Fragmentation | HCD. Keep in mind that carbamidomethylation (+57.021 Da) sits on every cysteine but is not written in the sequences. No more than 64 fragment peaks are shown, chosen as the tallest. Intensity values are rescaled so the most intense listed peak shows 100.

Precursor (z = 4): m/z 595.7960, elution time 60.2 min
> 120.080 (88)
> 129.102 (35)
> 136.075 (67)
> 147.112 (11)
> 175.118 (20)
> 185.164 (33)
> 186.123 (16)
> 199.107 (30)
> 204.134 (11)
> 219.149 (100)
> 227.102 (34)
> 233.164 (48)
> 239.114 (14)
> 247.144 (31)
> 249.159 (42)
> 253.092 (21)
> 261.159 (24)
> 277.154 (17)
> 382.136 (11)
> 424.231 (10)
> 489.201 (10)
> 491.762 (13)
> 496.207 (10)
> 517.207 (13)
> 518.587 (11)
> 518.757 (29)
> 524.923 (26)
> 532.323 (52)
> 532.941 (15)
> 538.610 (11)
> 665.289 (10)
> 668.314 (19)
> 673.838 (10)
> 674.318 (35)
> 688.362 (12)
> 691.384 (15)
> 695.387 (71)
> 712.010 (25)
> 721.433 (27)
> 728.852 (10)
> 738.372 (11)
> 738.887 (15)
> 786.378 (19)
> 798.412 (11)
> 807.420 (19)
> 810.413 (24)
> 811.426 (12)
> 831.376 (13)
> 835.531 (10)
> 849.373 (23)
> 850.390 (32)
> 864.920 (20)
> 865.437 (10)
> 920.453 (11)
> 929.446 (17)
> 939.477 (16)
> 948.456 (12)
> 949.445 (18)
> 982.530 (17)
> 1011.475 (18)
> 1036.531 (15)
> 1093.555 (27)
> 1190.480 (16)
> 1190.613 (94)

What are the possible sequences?
VFLYEDHTGKPGPEDYPLFR (confidence 99%)

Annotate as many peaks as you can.
175.12 [y1], 532.32 [y4], 695.39 [y5], 810.41 [y6], 518.76 [y8 2+], 688.36 [y12 2+], 738.89 [y13 2+], 538.61 [y14 3+], 864.92 [y15 2+], 929.45 [y16 2+], 674.32 [y17 3+], 712.01 [y18 3+], 247.14 [b2], 798.41 [y14-H2O 2+], 219.15 [a2], 186.12 [int GK], 199.11 [int PE-CO], 227.10 [int PE], 233.16 [int FL-CO], 239.11 [int HT], 249.16 [int LY-CO], 253.09 [int DH], 261.16 [int FL], 277.15 [int LY], 382.14 [int EDH], 424.23 [int HTGK], 496.21 [int PGPED], 120.08 [Imm-F], 136.08 [Imm-Y]